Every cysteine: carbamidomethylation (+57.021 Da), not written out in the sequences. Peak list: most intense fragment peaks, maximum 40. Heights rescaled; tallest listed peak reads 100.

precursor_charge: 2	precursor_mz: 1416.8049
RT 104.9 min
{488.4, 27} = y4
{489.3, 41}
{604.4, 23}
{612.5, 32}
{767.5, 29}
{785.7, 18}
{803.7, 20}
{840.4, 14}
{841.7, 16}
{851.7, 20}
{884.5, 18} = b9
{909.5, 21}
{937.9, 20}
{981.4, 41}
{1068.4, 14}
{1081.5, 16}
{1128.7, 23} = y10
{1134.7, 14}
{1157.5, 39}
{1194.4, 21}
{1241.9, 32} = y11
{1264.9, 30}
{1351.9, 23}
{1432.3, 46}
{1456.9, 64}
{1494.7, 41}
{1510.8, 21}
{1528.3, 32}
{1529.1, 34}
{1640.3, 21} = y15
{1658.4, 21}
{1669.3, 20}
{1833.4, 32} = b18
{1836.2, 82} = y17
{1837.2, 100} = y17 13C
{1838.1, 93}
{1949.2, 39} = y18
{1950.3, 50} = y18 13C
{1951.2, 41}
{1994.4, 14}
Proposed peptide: ILSEGAALELPVIADVLQCGPVVSLLR
Probability correct: 90%
Molecular formula: C127H218N32O38S; Precursor error: +4.3 ppm; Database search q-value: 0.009; Source protein: Uncharacterized protein (10C8.270, Q587G7); Order taken from the database: I1-E9, P11-V12, I13-V16, C19-V23, S24-R27

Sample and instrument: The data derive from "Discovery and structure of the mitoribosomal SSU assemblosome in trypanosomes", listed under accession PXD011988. Source organism: Trypanosoma brucei brucei TREU927. The protein sample was treated with trypsin for digestion. The instrument used was LTQ Orbitrap Elite. Fragment m/z values are accurate only to about 0.5.